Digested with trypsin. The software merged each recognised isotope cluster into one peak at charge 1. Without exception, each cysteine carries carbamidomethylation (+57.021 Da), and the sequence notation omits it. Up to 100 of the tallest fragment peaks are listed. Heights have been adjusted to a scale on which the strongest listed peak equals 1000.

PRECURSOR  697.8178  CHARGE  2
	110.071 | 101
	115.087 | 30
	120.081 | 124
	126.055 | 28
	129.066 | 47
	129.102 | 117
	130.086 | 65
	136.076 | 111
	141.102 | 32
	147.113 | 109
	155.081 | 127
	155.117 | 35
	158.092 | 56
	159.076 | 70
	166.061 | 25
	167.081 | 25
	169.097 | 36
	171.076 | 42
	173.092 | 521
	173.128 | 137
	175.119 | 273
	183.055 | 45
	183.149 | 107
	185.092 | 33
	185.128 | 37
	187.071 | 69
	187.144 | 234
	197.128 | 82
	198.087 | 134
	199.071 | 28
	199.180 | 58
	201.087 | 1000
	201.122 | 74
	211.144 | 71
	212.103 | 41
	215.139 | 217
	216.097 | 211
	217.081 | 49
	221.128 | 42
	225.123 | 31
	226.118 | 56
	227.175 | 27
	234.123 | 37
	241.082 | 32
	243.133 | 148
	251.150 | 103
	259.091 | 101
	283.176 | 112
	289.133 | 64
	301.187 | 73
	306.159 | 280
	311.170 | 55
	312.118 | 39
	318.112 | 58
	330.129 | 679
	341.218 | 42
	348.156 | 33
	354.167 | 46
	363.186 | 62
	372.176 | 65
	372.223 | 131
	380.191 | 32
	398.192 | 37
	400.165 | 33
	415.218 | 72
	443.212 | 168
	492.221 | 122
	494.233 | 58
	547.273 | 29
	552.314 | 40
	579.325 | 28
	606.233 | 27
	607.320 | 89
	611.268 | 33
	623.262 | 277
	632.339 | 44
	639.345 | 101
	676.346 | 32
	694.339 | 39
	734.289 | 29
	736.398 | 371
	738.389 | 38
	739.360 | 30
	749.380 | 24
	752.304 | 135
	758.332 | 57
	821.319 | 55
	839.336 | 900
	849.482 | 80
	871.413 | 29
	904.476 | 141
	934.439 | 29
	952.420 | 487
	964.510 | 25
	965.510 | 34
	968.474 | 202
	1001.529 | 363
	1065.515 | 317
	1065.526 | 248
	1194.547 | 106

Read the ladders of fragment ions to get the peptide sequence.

With a charge of 2+, the precursor at m/z 697.8178 amounts to 1393.621 Da as a neutral molecule.

Series: y; read from: C-terminus; start: water plus a proton (19.018):
y1 175.119: +156.101 = R
y2 306.159: +131.040 = M
y 492.221: +186.062 = a gap that fits W, or A + D, or E + G (order open)
y 623.262: +131.041 = M
y 752.304: +129.042 = E
y 839.336: +87.032 = S
y 952.420: +113.084 = L/I
y 1194.547: +242.127 = a gap that fits E + L/I, or K + N (order open)
Gap between the last y ion and the whole peptide (MH+): 200.08 = a gap that fits A + E (order open)

Stepping through the b ions from the N-terminus, beginning from a proton (1.007):
b2 201.087: +200.080 = a gap that fits A + E (order open)
b3 330.129: +129.042 = E
b4 443.212: +113.083 = L/I

Combined: [200.080]ELLSEM[186.062]MR. These steps give only the mass of each gap. Leu and Ile weigh the same, so both are written L.

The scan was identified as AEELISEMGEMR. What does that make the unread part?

Gap 200.080 -> AE (200.080)
Gap 186.062 -> GE (186.064)
The whole peptide comes to 1393.622 Da, against 1393.621 measured.

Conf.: 99%
Peak identities:
y1-NH3: 158.092
internal GE-CO: 159.076
a2: 173.092
internal IS-CO: 173.128
y1: 175.119
internal GE: 187.071
internal SE-H2O: 199.071
internal LI-CO: 199.180
b2: 201.087
internal IS: 201.122
internal EL-CO: 215.139
internal SE: 217.081
internal EL-H2O: 225.123
internal LI: 227.175
internal EE-H2O: 241.082
internal EL: 243.133
internal EE: 259.091
y2-NH3: 289.133
y2: 306.159
b3-H2O: 312.118
internal EMG: 318.112
b3: 330.129
internal EEL-H2O: 354.167
internal EEL: 372.176
a4: 415.218
b4: 443.212
y4: 492.221
y5-NH3: 606.233
y5: 623.262
y6-H2O: 734.289
y6: 752.304
y7-H2O: 821.319
y7: 839.336
y8: 952.420
y10: 1194.547